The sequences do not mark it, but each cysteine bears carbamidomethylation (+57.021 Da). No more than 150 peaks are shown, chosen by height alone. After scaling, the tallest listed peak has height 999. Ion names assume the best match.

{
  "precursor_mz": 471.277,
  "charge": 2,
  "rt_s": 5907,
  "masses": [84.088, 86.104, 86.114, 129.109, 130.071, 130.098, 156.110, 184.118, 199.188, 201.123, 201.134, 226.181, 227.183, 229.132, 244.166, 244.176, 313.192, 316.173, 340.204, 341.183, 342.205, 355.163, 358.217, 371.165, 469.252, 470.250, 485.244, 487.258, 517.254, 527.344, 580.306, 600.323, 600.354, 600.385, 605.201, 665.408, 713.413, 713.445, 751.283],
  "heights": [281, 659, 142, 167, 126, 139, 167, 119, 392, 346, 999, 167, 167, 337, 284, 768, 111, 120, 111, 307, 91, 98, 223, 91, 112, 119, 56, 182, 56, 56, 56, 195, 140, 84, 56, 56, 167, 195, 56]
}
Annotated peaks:
201.12 → a2+
244.17 → y2+
341.18 → y3-NH3+
342.21 → b3+
487.26 → y4+
713.41 → y6+
Potential peptides:
- DLLLENPK (0.95)
Molecular formula: C42H72N10O14
Calculated monoisotopic mass: 940.5229 Da
Intensity explained: 17%
Cleavages seen: 4 of 7
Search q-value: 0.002
From protein: 1-deoxy-D-xylulose 5-phosphate reductoisomerase (dxr, P56139)
Residues: 294-301
Protein's organism: Helicobacter pylori
Neutral mass: 940.539 Da
Stretches of unproven order: D1-L2, E5-N6, P7-K8

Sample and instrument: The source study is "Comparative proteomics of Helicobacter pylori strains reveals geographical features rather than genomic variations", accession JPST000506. Experimental condition: organism: Helicobacter pylori. Digestion enzyme: trypsin.